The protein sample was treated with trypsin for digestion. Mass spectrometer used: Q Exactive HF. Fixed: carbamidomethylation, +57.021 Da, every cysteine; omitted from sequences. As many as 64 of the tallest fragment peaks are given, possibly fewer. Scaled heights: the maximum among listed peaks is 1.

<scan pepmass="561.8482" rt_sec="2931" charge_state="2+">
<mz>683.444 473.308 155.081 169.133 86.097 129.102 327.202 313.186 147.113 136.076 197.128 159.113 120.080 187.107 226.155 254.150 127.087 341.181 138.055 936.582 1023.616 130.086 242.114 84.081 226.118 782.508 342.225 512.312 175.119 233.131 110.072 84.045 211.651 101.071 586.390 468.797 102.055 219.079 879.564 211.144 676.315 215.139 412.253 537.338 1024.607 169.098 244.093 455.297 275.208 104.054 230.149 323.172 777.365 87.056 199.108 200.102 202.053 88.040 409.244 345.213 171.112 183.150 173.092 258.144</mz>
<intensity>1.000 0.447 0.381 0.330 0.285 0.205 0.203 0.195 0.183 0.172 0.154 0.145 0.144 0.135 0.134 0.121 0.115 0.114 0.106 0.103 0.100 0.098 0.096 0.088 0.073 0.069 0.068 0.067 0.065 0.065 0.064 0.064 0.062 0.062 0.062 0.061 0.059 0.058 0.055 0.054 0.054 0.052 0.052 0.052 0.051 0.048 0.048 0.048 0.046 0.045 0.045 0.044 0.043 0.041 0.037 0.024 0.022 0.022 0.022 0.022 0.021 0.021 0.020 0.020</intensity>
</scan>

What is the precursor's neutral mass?
Neutral mass: 1121.682 Da; formula: (m/z − 1.00728) × 2.

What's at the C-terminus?
K = lysine.

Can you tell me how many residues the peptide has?
11 residues.

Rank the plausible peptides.
VSGPVPLPTKK
ID confidence: 99%

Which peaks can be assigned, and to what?
y1 (147.11), y2 (275.21), y4 (473.31), y5 (586.39), y6 (683.44), y6²⁺ (342.23), y7 (782.51), y8 (879.56), y9 (936.58), y9²⁺ (468.80), y10 (1023.62), y10²⁺ (512.31), b2 (187.11), b4 (341.18), y1-H2O (129.10), y1-NH3 (130.09), y4-H2O (455.30), b2-H2O (169.10), b3-H2O (226.12), b4-H2O (323.17), a2 (159.11), a4 (313.19), GP-CO internal (127.09), GP internal (155.08), PV-CO internal (169.13), PT-CO internal (171.11), PL-CO internal (183.15), PV internal (197.13), PT internal (199.11), PL internal (211.14), TK internal (230.15), SGP internal (242.11), GPV internal (254.15), PTK internal (327.20), PLPT internal (409.24), PLPTK internal (537.34), immonium K-NH3 (84.08), immonium L/I (86.10)

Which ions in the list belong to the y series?
y1, y2, y4, y5, y6, y7, y8, y9 and y10.

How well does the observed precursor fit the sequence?
Theoretical m/z = 561.8477, thus error = +0.9 ppm.